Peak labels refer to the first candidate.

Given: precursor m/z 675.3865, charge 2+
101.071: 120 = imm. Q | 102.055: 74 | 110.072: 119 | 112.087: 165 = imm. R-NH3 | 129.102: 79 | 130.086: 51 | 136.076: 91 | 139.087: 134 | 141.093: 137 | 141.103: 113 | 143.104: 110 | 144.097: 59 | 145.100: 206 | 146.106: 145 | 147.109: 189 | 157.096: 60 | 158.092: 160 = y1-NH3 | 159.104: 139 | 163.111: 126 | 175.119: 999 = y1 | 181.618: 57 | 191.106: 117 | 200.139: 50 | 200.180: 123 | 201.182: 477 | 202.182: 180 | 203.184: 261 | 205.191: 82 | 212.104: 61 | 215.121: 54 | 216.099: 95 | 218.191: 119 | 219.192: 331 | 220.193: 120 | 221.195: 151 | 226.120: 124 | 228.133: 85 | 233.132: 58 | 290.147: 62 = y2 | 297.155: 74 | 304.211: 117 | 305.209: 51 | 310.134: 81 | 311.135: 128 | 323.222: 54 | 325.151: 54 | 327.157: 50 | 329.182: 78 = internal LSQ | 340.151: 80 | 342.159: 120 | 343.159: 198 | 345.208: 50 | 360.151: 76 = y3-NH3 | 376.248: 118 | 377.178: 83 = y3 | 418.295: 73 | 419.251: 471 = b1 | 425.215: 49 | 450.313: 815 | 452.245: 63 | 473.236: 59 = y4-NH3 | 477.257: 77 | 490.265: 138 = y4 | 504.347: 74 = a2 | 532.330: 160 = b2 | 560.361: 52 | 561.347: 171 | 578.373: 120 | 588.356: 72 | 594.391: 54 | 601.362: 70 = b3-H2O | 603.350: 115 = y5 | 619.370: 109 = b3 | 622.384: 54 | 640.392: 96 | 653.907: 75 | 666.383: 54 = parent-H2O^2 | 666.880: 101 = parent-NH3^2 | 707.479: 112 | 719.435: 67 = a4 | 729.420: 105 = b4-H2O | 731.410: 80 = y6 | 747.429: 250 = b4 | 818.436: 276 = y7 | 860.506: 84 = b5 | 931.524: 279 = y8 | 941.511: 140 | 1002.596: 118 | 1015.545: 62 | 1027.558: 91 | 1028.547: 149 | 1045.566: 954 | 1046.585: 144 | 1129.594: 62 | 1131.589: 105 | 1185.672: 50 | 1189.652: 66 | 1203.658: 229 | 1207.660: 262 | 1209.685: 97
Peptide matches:
1) (+304.21)-NLSQILSDR - very strong, 99%
Mods: an iTRAQ 8-plex tag on the N-terminus
Molecular formula: C50[13C]7H100N17[15N]O19
Precursor error: -2.4 ppm
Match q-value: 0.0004

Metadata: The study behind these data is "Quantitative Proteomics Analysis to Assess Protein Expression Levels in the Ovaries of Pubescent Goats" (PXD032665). In terms of species, the sample is from Capra hircus. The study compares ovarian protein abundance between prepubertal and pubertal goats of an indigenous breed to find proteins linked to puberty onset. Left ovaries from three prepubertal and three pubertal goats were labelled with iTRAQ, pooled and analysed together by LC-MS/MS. Conditions of this sample: strain: Anhui white goat; material: ovary; itraq mix: prepubertal and pubertal ovaries. The peptides come from proteins digested with trypsin. Measured on Q Exactive HF.